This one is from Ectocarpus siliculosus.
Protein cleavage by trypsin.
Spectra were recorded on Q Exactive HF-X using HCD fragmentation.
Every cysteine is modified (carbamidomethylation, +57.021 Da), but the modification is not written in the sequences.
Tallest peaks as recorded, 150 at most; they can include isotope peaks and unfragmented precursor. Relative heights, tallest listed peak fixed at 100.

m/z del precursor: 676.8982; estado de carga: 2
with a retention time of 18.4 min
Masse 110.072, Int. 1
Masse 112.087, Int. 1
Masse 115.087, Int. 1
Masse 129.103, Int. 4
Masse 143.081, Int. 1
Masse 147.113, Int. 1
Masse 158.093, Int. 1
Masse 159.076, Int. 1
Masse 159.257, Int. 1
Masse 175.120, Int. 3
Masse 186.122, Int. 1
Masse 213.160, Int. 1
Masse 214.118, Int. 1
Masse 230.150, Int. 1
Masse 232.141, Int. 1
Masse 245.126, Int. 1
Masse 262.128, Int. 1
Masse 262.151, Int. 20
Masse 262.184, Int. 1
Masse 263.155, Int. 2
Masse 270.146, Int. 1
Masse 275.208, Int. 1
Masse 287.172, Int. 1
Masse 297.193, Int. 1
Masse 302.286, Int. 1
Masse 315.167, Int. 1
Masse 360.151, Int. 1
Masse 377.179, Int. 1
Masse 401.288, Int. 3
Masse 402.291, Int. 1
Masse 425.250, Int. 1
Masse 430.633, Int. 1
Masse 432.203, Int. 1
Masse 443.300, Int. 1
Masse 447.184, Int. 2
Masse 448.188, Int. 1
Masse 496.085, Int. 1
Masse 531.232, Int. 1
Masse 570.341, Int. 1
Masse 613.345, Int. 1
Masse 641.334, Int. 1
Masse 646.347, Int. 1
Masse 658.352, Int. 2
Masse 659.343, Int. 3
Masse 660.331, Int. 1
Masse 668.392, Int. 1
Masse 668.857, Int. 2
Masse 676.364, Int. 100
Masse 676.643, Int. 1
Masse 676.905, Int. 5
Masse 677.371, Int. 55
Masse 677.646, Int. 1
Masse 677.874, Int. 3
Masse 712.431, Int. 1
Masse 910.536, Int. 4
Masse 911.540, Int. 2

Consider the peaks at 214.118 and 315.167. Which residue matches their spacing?
The spacing of 101.049 matches threonine (T), whose residue mass is 101.048.

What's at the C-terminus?
It is lysine (K).

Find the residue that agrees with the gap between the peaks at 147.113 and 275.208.
The match is lysine (K): gap 128.095, residue mass 128.095.

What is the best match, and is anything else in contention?
AAATKPTPTAPAKK
P(correct): 99%

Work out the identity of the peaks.
y9 = 910.536; y1-18 = 129.103; y9 M+1 = 911.540; b4 = 315.167; b3 = 214.118; y4 = 443.300; y7 = 712.431; a2 = 115.087; b2 = 143.081; b5-18 = 425.250; a4 = 287.172; p-17^2+ = 668.392; y11^2+ = 570.341; y2 = 275.208; a3 = 186.122; y1 = 147.113

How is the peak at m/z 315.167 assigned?
m/z 315.167: b4, the first 4 residues (AAAT), charge 1+.

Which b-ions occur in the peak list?
b2, b3 and b4.

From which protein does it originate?
Uncharacterized protein (Esi_0283_0013, D8LK88), residues 617 to 630.